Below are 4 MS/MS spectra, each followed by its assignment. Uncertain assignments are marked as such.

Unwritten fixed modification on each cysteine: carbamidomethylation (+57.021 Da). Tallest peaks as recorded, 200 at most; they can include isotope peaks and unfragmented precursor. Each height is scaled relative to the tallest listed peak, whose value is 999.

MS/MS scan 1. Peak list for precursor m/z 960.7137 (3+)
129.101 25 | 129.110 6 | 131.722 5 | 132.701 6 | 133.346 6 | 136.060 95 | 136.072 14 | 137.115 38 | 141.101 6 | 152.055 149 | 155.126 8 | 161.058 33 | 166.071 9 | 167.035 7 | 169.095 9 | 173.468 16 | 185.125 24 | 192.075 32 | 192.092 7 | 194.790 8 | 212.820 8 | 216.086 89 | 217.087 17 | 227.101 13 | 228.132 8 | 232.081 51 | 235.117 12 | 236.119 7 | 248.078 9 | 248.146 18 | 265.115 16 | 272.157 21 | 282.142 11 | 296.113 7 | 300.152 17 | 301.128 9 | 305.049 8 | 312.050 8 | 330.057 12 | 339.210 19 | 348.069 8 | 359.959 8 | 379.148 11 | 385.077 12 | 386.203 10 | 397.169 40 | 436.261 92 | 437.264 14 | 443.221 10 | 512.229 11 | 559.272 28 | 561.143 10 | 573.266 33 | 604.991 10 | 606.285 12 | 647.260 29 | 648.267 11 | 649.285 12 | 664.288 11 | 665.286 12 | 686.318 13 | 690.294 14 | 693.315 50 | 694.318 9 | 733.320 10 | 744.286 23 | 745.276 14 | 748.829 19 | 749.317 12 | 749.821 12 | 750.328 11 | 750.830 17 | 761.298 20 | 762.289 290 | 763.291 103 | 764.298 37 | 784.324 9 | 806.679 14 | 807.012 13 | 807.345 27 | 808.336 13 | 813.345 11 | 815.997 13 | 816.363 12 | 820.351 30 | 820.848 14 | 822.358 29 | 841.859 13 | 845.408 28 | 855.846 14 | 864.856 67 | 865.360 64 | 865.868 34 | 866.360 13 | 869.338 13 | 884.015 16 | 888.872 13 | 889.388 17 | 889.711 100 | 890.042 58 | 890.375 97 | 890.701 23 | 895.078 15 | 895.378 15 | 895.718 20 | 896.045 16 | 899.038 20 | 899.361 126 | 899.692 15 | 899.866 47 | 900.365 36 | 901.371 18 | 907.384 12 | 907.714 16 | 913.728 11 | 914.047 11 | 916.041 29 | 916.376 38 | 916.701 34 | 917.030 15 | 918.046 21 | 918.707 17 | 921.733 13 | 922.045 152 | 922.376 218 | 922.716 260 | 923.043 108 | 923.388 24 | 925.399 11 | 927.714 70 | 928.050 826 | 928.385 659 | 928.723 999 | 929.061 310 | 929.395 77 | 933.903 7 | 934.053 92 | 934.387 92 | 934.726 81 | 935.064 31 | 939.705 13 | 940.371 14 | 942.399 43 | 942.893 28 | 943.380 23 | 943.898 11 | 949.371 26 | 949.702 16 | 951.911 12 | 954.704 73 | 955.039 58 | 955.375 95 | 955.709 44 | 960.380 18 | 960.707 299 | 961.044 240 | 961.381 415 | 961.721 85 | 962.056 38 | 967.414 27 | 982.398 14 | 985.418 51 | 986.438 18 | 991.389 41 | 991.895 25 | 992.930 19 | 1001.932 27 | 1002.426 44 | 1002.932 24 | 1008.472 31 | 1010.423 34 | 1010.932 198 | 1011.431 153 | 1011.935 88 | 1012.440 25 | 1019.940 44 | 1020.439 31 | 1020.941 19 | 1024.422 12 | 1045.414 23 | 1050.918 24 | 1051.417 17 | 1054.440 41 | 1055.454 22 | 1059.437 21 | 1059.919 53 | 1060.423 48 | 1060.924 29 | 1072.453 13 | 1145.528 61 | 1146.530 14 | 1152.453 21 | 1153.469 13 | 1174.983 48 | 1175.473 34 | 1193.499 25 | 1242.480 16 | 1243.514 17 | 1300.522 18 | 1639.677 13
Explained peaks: 136.07 -> imm(Y) | 185.13 -> y1 | 235.12 -> int(HP) | 265.12 -> b2-NH3 | 272.16 -> y2 | 282.14 -> b2 | 386.20 -> y3 | 397.17 -> b3 | 443.22 -> y4 | 606.29 -> y5 | 647.26 -> b5 | 648.27 -> b5 13C | 693.32 -> y6 | 694.32 -> y6 13C | 744.29 -> b6-H2O | 749.82 -> y12-H3PO4²⁺ | 750.33 -> y12-H3PO4²⁺ 13C | 750.83 -> y12-H3PO4²⁺ 13C2 | 762.29 -> b6 | 763.29 -> b6 13C | 764.30 -> b6 13C2 | 807.35 -> b14²⁺ | 822.36 -> y7 | 855.85 -> b15-H2O²⁺ | 864.86 -> b15²⁺ | 865.36 -> b15²⁺ 13C | 865.87 -> b15²⁺ 13C2 | 866.36 -> b15²⁺ 13C3 | 922.38 -> y23³⁺ | 922.72 -> y23³⁺ 13C | 923.04 -> y23³⁺ 13C2 | 923.39 -> y23³⁺ 13C3 | 928.05 -> p-H3PO4³⁺ | 928.39 -> p-H3PO4³⁺ 13C | 928.72 -> p-H3PO4³⁺ 13C2 | 929.06 -> p-H3PO4³⁺ 13C3 | 942.40 -> y17-H3PO4²⁺ | 942.89 -> y17-H3PO4²⁺ 13C | 943.38 -> y17-H3PO4²⁺ 13C2 | 954.70 -> p-H2O³⁺ | 955.04 -> p-H2O³⁺ 13C | 955.38 -> p-H2O³⁺ 13C2 | 955.71 -> p-H2O³⁺ 13C3 | 960.71 -> p³⁺ | 961.04 -> p³⁺ 13C | 961.38 -> p³⁺ 13C2 | 961.72 -> p³⁺ 13C3 | 967.41 -> y8-H2O | 985.42 -> y8 | 986.44 -> y8 13C | 991.39 -> y17²⁺ | 991.90 -> y17²⁺ 13C | 1010.93 -> y18-H3PO4²⁺ | 1011.43 -> y18-H3PO4²⁺ 13C | 1011.94 -> y18-H3PO4²⁺ 13C2 | 1012.44 -> y18-H3PO4²⁺ 13C3 | 1045.41 -> b18-H3PO4²⁺ | 1050.92 -> y18-H2O²⁺ | 1051.42 -> y18-H2O²⁺ 13C | 1054.44 -> y9-H3PO4 | 1055.45 -> y9-H3PO4 13C | 1059.92 -> y18²⁺ | 1060.42 -> y18²⁺ 13C | 1060.92 -> y18²⁺ 13C2 | 1193.50 -> y21-H3PO4²⁺ | 1242.48 -> y21²⁺
Putative IDs:
  DR[+10.0083]DYSDHPSGGSYR[+10.0083]DS[+79.9663]YESYGNSR[+10.0083] - high
Modifications: a heavy SILAC label on R2, a heavy SILAC label on R14, phosphorylation on S16 and a heavy SILAC label on R24

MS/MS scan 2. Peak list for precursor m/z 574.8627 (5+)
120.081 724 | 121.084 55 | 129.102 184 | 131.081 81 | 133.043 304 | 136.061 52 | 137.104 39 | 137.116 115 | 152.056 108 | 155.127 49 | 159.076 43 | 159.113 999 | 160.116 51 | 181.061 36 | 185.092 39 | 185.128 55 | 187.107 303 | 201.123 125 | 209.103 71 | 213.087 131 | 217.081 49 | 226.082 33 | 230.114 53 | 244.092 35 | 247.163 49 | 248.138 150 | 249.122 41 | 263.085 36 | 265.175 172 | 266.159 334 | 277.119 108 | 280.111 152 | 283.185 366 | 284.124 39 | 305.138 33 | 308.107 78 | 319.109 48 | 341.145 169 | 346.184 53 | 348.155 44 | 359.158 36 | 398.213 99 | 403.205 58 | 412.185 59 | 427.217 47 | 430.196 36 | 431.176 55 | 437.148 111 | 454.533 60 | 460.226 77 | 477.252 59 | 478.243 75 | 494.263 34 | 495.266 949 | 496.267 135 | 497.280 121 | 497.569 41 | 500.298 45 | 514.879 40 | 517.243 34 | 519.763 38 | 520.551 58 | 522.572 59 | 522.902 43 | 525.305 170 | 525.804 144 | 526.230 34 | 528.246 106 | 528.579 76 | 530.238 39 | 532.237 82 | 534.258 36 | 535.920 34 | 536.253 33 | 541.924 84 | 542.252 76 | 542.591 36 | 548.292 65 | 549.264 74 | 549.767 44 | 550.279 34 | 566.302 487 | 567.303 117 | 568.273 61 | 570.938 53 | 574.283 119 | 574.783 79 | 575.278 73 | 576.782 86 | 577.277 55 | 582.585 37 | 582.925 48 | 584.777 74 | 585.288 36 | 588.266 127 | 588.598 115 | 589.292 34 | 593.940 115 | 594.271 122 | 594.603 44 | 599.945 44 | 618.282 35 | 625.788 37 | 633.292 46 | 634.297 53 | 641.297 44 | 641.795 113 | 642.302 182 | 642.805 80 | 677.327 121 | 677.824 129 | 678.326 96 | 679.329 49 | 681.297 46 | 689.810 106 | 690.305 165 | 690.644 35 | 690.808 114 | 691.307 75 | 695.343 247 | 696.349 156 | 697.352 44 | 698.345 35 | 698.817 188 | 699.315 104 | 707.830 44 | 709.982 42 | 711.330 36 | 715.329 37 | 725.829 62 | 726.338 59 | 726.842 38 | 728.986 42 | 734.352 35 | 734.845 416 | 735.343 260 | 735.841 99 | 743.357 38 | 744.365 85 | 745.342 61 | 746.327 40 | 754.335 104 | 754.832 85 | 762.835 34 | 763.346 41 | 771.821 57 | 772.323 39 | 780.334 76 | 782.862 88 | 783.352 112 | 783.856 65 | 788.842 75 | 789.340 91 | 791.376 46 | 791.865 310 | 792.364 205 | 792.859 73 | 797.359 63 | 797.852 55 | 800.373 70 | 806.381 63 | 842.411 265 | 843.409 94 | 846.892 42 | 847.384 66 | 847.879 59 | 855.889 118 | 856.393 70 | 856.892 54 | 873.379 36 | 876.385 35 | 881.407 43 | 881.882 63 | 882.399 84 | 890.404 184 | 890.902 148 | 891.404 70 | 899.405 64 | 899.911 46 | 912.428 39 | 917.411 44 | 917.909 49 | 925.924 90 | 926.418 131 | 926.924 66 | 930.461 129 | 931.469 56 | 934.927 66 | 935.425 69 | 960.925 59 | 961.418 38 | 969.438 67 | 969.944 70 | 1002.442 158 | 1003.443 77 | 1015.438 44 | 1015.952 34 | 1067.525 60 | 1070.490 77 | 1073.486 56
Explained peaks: 120.08 -> imm(F) | 121.08 -> imm(F) 13C | 131.08 -> int(SA-CO) | 133.04 -> imm(C(cam)) | 137.12 -> y1-H2O | 155.13 -> y1 | 159.08 -> int(SA) | 159.11 -> a2 | 160.12 -> a2 13C | 185.09 -> int(PD-CO) | 187.11 -> b2 | 213.09 -> int(PD) | 217.08 -> int(TD) | 244.09 -> int(DQ) | 248.14 -> y4²⁺ | 249.12 -> int(FE-CO) | 265.18 -> y2-H2O | 266.16 -> y2-NH3 | 277.12 -> int(FE) | 280.11 -> int(CF-CO) | 283.19 -> y2 | 284.12 -> int(APD) | 308.11 -> int(CF) | 319.11 -> int(SAC) | 341.15 -> int(PDQ) | 348.16 -> int(FEA) | 398.21 -> y3 | 412.19 -> int(APDQ) | 431.18 -> b4 | 437.15 -> int(CFE) | 477.25 -> y4-H2O | 478.24 -> y4-NH3 | 495.27 -> y4 | 496.27 -> y4 13C | 500.30 -> int(VR[+10.0083]PH) | 528.25 -> b14³⁺ | 528.58 -> b14³⁺ 13C | 530.24 -> b5 | 548.29 -> y5-H2O | 566.30 -> y5 | 567.30 -> y5 13C | 570.94 -> b15³⁺ | 599.95 -> b16³⁺ | 633.29 -> b11-H2O²⁺ | 642.30 -> b11²⁺ | 642.81 -> b11²⁺ 13C | 677.33 -> y6-H2O | 677.82 -> b12²⁺ | 678.33 -> b12²⁺ 13C | 695.34 -> y6 | 696.35 -> y6 13C | 697.35 -> y6 13C2 | 698.35 -> y6 13C3 | 725.83 -> b13-H2O²⁺ | 726.34 -> b13-H2O²⁺ 13C | 726.84 -> b13-H2O²⁺ 13C2 | 734.85 -> b13²⁺ | 735.34 -> b13²⁺ 13C | 735.84 -> b13²⁺ 13C2 | 782.86 -> b14-H2O²⁺ | 783.35 -> b14-NH3²⁺ | 783.86 -> b14-NH3²⁺ 13C | 791.87 -> b14²⁺ | 792.36 -> b14²⁺ 13C | 792.86 -> b14²⁺ 13C2 | 842.41 -> y7 | 843.41 -> y7 13C | 846.89 -> b15-H2O²⁺ | 847.38 -> b15-NH3²⁺ | 847.88 -> b15-NH3²⁺ 13C | 855.89 -> b15²⁺ | 856.39 -> b15²⁺ 13C | 856.89 -> b15²⁺ 13C2 | 890.40 -> b16-H2O²⁺ | 890.90 -> b16-H2O²⁺ 13C | 891.40 -> b16-H2O²⁺ 13C2 | 899.41 -> b16²⁺ | 899.91 -> b16²⁺ 13C | 925.92 -> b17-H2O²⁺ | 926.42 -> b17-NH3²⁺ | 926.92 -> b17-NH3²⁺ 13C | 930.46 -> b8 | 931.47 -> b8 13C | 934.93 -> b17²⁺ | 935.43 -> b17²⁺ 13C | 1002.44 -> y8 | 1003.44 -> y8 13C | 1067.53 -> b9 | 1073.49 -> y9
Putative IDs:
  SVEDVR[+10.0083]PHHTDANNQSACFEAPDQK[+8.0142] - very high
Modifications: a heavy SILAC label on R6 and a heavy SILAC label on K25

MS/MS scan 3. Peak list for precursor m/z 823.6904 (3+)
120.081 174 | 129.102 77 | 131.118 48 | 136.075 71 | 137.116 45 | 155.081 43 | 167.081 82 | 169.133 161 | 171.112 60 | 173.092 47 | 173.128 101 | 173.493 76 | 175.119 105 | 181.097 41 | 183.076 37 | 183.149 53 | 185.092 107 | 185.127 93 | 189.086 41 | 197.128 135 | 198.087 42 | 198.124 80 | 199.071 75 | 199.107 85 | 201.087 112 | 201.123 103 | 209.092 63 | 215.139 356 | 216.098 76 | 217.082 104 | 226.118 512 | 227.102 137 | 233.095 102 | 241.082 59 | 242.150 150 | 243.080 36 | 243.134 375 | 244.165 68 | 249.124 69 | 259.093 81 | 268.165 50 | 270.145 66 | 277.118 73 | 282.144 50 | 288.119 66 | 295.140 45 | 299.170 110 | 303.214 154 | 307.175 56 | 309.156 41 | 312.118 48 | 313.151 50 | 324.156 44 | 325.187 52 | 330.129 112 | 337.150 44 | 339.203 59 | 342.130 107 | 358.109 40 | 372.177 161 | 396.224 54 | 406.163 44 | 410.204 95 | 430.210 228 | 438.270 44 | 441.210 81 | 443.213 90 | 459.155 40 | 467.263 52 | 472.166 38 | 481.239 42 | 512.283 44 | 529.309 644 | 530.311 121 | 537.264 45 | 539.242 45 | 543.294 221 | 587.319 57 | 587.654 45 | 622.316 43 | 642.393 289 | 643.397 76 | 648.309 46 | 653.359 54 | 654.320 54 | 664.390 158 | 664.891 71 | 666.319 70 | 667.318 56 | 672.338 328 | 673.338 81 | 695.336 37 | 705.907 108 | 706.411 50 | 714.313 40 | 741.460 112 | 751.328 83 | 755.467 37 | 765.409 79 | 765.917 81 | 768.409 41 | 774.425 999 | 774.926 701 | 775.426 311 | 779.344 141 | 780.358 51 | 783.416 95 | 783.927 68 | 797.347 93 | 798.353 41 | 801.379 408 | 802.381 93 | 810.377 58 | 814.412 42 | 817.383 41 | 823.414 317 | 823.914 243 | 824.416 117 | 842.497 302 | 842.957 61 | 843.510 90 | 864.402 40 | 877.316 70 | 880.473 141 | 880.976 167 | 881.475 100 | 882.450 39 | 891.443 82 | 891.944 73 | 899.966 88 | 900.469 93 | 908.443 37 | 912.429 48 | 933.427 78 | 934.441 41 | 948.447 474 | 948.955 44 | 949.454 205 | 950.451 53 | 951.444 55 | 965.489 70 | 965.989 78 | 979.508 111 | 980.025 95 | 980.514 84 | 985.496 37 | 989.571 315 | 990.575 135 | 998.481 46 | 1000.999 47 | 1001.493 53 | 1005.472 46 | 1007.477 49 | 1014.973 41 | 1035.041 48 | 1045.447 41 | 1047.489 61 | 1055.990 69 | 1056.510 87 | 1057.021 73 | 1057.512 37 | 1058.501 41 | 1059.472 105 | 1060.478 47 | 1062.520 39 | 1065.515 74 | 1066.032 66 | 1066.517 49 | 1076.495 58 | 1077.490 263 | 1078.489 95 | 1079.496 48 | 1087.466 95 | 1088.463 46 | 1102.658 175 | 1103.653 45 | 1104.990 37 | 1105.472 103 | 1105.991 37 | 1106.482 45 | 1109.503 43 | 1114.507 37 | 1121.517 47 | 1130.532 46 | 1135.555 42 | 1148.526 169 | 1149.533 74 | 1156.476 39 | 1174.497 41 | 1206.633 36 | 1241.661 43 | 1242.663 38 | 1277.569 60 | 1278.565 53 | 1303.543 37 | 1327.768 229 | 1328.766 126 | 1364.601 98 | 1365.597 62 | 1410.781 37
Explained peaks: 120.08 -> imm(F) | 185.13 -> y1 | 233.10 -> a2 | 243.08 -> b2-H2O | 282.14 -> y2-NH3 | 288.12 -> int(DTA) | 299.17 -> y2 | 312.12 -> int(EAE-H2O) | 330.13 -> int(EAE) | 339.20 -> int(TAR[+10.0083]) | 358.11 -> b3-H2O | 372.18 -> int(EEI) | 406.16 -> int(EFE) | 430.21 -> y3 | 459.16 -> b4-H2O | 543.29 -> y4 | 654.32 -> y5-H2O | 672.34 -> y5 | 673.34 -> y5 13C | 714.31 -> b6 | 797.35 -> b7-H3PO4 | 798.35 -> b7-H3PO4 13C | 801.38 -> y6 | 802.38 -> y6 13C | 877.32 -> b7-H2O | 948.45 -> y7 | 949.45 -> y7 13C | 950.45 -> y7 13C2 | 951.44 -> y7 13C3 | 998.48 -> y17-H3PO4²⁺ | 1007.48 -> b9-H3PO4 | 1059.47 -> y8-H2O | 1060.48 -> y8-H2O 13C | 1077.49 -> y8 | 1078.49 -> y8 13C | 1079.50 -> y8 13C2 | 1104.99 -> y18²⁺ | 1121.52 -> y19-H3PO4²⁺ | 1148.53 -> y9 | 1149.53 -> y9 13C | 1277.57 -> y10 | 1278.57 -> y10 13C | 1364.60 -> y11 | 1365.60 -> y11 13C
Putative IDs:
  EMDTAR[+10.0083]T[+79.9663]PLSEAEFEEIMNR[+10.0083] - moderate
  EMDT[+79.9663]AR[+10.0083]TPLSEAEFEEIMNR[+10.0083] - very low
These differ only in where the modification sits.

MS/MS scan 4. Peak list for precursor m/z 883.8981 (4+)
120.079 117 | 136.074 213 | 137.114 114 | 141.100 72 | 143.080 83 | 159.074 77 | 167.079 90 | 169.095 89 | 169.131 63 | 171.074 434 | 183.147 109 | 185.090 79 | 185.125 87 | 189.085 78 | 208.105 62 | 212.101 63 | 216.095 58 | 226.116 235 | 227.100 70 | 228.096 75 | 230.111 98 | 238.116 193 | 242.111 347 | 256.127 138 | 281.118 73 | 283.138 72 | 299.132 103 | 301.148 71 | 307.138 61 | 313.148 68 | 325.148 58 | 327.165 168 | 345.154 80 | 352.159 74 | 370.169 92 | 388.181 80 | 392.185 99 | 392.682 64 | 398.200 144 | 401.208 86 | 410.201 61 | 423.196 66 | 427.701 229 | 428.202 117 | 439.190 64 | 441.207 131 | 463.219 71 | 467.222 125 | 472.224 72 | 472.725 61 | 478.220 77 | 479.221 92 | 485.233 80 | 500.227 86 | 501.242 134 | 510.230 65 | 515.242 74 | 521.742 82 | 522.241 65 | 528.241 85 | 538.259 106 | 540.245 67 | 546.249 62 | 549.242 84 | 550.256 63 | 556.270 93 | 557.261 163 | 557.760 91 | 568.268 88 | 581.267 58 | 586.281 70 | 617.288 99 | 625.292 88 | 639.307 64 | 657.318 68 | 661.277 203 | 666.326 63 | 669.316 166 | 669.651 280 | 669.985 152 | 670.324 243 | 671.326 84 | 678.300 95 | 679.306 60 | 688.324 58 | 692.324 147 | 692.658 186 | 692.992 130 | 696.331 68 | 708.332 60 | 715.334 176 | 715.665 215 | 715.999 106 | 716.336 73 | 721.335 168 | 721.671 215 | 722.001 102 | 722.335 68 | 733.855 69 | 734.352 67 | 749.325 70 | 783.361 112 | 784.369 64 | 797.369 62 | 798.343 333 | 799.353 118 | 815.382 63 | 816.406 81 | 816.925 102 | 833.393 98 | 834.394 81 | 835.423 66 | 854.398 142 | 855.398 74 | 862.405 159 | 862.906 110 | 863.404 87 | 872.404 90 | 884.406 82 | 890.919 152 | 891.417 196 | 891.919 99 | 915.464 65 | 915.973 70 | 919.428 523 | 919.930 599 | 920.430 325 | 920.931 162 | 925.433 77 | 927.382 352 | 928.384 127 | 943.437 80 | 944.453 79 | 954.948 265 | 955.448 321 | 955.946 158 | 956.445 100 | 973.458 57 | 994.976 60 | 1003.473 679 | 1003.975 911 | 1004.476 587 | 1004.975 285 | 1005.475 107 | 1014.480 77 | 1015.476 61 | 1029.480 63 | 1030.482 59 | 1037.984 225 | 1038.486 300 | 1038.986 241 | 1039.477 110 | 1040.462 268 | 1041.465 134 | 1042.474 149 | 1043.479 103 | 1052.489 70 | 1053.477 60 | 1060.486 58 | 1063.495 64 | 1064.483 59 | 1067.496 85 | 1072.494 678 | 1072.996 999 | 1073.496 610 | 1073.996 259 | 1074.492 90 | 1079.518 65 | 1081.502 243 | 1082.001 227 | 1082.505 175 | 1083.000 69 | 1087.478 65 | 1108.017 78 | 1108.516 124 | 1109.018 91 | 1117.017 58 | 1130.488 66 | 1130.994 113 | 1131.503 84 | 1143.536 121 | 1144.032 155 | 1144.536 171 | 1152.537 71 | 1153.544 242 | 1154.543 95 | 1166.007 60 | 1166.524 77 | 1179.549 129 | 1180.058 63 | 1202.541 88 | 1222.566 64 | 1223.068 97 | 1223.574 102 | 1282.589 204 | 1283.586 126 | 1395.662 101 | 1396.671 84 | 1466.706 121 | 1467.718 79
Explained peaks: 171.07 -> b2-H2O | 185.13 -> y1 | 189.09 -> b2 | 212.10 -> int(SAA-H2O) | 226.12 -> int(PAG) | 230.11 -> int(SAA) | 238.12 -> int(APS-H2O) | 242.11 -> b3-H2O | 256.13 -> int(APS) | 283.14 -> int(PAGG) | 301.15 -> int(SAAA) | 327.17 -> int(APSA) | 345.15 -> y2 | 398.20 -> int(PSAAA) | 485.23 -> int(PSAAAS) | 501.24 -> y4 | 515.24 -> b6 | 556.27 -> y14³⁺ | 568.27 -> b7-H2O | 586.28 -> b7 | 639.31 -> b8-H2O | 657.32 -> b8 | 661.28 -> y5 | 669.32 -> y19³⁺ | 669.65 -> y19³⁺ 13C | 669.99 -> y19³⁺ 13C2 | 670.32 -> y19³⁺ 13C3 | 733.86 -> y12²⁺ | 734.35 -> y12²⁺ 13C | 797.37 -> b10-H2O | 798.34 -> y6 | 799.35 -> y6 13C | 815.38 -> b10 | 862.41 -> y15²⁺ | 862.91 -> y15²⁺ 13C | 863.40 -> y15²⁺ 13C2 | 890.92 -> y16²⁺ | 891.42 -> y16²⁺ 13C | 891.92 -> y16²⁺ 13C2 | 919.43 -> y17²⁺ | 919.93 -> y17²⁺ 13C | 920.43 -> y17²⁺ 13C2 | 920.93 -> y17²⁺ 13C3 | 927.38 -> y7 | 928.38 -> y7 13C | 954.95 -> y18²⁺ | 955.45 -> y18²⁺ 13C | 955.95 -> y18²⁺ 13C2 | 956.45 -> y18²⁺ 13C3 | 973.46 -> b12 | 994.98 -> y19-NH3²⁺ | 1003.47 -> y19²⁺ | 1003.98 -> y19²⁺ 13C | 1004.48 -> y19²⁺ 13C2 | 1004.98 -> y19²⁺ 13C3 | 1037.98 -> y20-H3PO4²⁺ | 1038.49 -> y20-H3PO4²⁺ 13C | 1038.99 -> y20-H3PO4²⁺ 13C2 | 1039.48 -> y20-H3PO4²⁺ 13C3 | 1040.46 -> y8 | 1041.47 -> y8 13C | 1042.47 -> b13-H2O | 1043.48 -> b13-H2O 13C | 1060.49 -> b13 | 1081.50 -> y21-H3PO4²⁺ | 1082.00 -> y21-H3PO4²⁺ 13C | 1082.51 -> y21-H3PO4²⁺ 13C2 | 1083.00 -> y21-H3PO4²⁺ 13C3 | 1117.02 -> y22-H3PO4²⁺ | 1130.49 -> y21²⁺ | 1130.99 -> y21²⁺ 13C | 1131.50 -> y21²⁺ 13C2 | 1152.54 -> y23-H3PO4²⁺ | 1153.54 -> y9 | 1154.54 -> y9 13C | 1166.01 -> y22²⁺ | 1166.52 -> y22²⁺ 13C | 1202.54 -> b15 | 1282.59 -> y10 | 1283.59 -> y10 13C | 1395.66 -> y11 | 1396.67 -> y11 13C | 1466.71 -> y12 | 1467.72 -> y12 13C
Putative IDs:
  STAPSAAASASASAAASS[+79.9663]PAGGGAEALELLEHCGVCR[+10.0083] - moderate
  STAPSAAAS[+79.9663]ASASAAASSPAGGGAEALELLEHCGVCR[+10.0083] - very low
  STAPSAAASAS[+79.9663]ASAAASSPAGGGAEALELLEHCGVCR[+10.0083] - very low
These differ only in where the modification sits.

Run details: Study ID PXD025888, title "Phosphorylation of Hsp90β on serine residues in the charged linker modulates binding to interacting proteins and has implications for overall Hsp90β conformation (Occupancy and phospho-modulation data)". Sample from Homo sapiens. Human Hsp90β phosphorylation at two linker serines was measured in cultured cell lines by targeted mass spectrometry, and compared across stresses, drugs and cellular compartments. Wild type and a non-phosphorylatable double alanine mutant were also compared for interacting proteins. The peptides were measured on Orbitrap Fusion.